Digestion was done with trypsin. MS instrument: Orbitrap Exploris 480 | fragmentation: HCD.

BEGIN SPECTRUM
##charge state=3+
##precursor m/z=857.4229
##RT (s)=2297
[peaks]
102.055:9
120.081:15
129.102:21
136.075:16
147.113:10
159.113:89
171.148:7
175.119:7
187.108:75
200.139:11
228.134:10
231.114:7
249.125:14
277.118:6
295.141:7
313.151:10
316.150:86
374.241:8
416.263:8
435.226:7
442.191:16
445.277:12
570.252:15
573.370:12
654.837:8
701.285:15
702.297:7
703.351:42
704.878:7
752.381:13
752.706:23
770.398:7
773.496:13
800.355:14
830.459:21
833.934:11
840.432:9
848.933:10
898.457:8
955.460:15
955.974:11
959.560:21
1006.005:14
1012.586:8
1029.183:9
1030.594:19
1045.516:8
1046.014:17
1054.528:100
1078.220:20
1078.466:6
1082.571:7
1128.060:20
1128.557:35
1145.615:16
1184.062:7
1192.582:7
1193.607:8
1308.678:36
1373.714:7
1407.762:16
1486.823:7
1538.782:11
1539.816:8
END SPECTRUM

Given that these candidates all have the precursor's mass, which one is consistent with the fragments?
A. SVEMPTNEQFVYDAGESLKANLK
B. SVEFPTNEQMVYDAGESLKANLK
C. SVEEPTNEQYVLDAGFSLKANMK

Answer: B (SVEFPTNEQMVYDAGESLKANLK).

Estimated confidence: high
Peak assignments: 102.055 = immonium E | 120.081 = immonium F | 129.102 = y1-H2O | 136.075 = immonium Y | 147.113 = y1 | 159.113 = a2 | 187.108 = b2 | 200.139 = internal KA | 228.134 = internal NL | 249.125 = internal EF-CO | 277.118 = internal EF | 295.141 = internal PTN-H2O | 313.151 = internal PTN | 316.150 = b3 | 374.241 = y3 | 442.191 = internal PTNE | 445.277 = y4 | 570.252 = internal PTNEQ | 573.370 = y5 | 654.837 = y12++ | 773.496 = y7 | 833.934 = y15++ | 898.457 = y16++ | 955.460 = y17++ | 959.560 = y9 | 1006.005 = y18++ | 1012.586 = y10-H2O | 1030.594 = y10 | 1045.516 = y19-H2O++ | 1046.014 = y19-NH3++ | 1054.528 = y19++ | 1128.060 = y20++ | 1128.557 = y20++ isotope | 1145.615 = y11 | 1184.062 = y21-NH3++ | 1192.582 = y21++ | 1308.678 = y12 | 1407.762 = y13 | 1538.782 = y14